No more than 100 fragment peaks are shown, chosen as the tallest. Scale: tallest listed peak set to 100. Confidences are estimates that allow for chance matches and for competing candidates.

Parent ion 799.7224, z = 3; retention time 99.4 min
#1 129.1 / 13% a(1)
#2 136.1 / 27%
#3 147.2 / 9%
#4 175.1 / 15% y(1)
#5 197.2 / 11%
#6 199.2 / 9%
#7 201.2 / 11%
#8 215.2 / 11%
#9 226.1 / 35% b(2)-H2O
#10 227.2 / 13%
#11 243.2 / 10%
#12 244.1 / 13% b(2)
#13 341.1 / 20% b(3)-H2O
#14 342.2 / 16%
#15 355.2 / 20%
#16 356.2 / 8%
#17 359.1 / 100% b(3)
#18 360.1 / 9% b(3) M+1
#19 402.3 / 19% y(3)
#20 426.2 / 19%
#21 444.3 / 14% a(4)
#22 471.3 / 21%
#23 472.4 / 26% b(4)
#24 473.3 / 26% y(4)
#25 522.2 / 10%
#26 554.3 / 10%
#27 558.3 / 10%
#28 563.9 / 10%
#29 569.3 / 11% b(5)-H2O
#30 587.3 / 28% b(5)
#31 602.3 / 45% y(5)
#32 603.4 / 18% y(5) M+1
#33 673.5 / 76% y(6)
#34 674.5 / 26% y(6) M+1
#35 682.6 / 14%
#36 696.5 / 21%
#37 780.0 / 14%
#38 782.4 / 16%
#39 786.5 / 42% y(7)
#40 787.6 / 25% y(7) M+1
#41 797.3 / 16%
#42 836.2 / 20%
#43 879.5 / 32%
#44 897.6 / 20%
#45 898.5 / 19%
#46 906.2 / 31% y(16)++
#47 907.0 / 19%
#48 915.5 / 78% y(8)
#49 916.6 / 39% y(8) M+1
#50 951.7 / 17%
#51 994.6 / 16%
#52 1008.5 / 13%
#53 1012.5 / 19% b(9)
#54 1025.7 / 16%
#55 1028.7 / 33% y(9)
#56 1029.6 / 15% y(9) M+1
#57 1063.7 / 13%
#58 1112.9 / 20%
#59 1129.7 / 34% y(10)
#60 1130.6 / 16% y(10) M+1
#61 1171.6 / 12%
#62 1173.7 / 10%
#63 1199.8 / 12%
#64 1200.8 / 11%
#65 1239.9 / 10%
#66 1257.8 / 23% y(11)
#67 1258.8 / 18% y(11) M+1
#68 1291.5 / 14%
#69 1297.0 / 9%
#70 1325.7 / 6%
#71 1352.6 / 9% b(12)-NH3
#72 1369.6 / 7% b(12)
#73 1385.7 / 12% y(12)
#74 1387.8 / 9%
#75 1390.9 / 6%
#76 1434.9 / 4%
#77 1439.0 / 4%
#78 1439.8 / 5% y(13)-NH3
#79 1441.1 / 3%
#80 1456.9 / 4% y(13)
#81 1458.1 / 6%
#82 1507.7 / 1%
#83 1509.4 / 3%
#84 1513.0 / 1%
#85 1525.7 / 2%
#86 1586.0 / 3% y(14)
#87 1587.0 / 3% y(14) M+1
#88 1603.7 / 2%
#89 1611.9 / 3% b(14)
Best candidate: (+42.01)-NSDIDPQEAQQTLEIAEANLR [high, 85%]; something else [very low, 15%]
Modifications: acetylation on the N-terminus; Chemical formula: C99H161N29O40; Theoretical neutral mass: 2396.1456 Da; Intensity explained: 59%; Cleavages seen: 17 of 20; Source protein: ATP synthase epsilon chain, chloroplastic (atpE, P09468); Taxon: Arabidopsis thaliana; Measured neutral mass: 2396.145 Da; Order not shown by the fragments: N1-S2, P6-Q7, N19-L20

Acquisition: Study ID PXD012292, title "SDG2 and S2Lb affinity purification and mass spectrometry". The biological material was derived from Arabidopsis thaliana. Affinity purification-mass spectrometry was used to identify proteins interacting with the Arabidopsis histone H3K4 methyltransferase SDG2 and the COMPASS-like subunit S2Lb. Immunoprecipitates from myc-SDG2 and S2Lb-GFP expressing seedlings were compared with wild-type seedling controls across biological replicates. Sample details: material: seedlings; time: 10 days old. The sample was digested using trypsin. The instrument used was Orbitrap Fusion. Fragment m/z values are accurate only to about 0.5.